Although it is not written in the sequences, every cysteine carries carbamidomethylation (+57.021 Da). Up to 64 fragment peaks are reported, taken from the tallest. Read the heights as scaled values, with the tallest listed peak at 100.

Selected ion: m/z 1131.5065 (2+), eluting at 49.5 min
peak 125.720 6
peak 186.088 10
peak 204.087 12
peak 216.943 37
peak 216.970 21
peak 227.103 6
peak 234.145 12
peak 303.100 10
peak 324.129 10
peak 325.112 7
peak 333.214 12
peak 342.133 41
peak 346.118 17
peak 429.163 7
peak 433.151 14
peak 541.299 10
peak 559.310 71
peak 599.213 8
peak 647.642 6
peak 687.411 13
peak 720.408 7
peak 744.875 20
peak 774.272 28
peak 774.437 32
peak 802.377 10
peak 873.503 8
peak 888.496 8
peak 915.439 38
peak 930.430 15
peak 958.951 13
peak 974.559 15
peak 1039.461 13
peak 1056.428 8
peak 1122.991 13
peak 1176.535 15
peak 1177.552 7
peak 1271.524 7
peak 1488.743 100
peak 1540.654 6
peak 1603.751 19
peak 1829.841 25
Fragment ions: 186.09 is b2+, 227.10 is int(PE), 234.15 is y2+, 333.21 is y3+, 346.12 is b3+, 429.16 is int(SPED), 433.15 is b4+, 541.30 is y5-H2O+, 559.31 is y5+, 599.21 is int(PEDPC), 687.41 is y6+, 744.88 is y13++, 774.27 is b7+, 774.44 is y7+, 802.38 is y14++, 873.50 is y8+, 915.44 is y16++, 958.95 is y17++, 974.56 is y9+, 1122.99 is prec-NH3++, 1488.74 is y13+, 1603.75 is y14+, 1829.84 is y16+
Peptide matches:
1. ANCSPEDPCQETVSKPEVSK | 99%
Mods: only the fixed ones
Molecular formula: C91H148N26O37S2
Backbone bonds with an ion: 12 of 19
Source protein: Proline-rich transmembrane protein 2 (PRRT2, Q7Z6L0)
Position in protein: 97-116

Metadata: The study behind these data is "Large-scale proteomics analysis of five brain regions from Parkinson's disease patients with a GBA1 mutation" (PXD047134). The analysed material came from Homo sapiens. The digestion used trypsin. Note that the data were acquired on Q Exactive HF with HCD fragmentation.